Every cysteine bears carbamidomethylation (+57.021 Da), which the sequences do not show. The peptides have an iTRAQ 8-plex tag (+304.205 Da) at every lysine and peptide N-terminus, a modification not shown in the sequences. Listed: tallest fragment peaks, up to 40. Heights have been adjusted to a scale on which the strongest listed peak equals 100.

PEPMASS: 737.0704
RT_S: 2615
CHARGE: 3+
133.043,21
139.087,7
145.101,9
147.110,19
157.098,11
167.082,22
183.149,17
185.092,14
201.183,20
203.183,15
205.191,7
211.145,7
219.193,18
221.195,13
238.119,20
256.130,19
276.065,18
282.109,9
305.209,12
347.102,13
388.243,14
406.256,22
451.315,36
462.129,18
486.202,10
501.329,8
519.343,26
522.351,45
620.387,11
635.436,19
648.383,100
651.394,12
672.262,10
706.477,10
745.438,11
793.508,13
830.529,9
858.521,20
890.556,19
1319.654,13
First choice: TLEPICDADPSALAK
Confidence: 0.99
Precursor error: -1.3 ppm
Share of listed intensity explained: 80%
Order taken from the database: C6-D9
Interpreted peaks:
- Imm-C(cam), 133.04
- int. PS-CO, 157.10
- int. PS-H2O, 167.08
- int. PI-CO, 183.15
- int. PS, 185.09
- int. PI, 211.15
- int. PSA-H2O, 238.12
- int. PSA, 256.13
- int. CD, 276.07
- cleaved tag, 305.21
- int. CDA, 347.10
- b1, 406.26
- y1, 451.32
- int. CDAD, 462.13
- int. PICD, 486.20
- b2-H2O, 501.33
- b2, 519.34
- y2, 522.35
- a3, 620.39
- y3, 635.44
- b3, 648.38
- int. PICDAD, 672.26
- y4, 706.48
- b4, 745.44
- y5, 793.51
- a5, 830.53
- b5, 858.52
- y6, 890.56
- b9, 1319.65

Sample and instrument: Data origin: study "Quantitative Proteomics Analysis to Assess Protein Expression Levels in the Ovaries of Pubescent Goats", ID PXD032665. The sample under study is from Capra hircus. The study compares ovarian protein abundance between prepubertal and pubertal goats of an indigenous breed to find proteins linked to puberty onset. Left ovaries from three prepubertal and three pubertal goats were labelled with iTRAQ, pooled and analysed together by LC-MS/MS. Proteins were digested with trypsin. Acquisition was done on Q Exactive HF.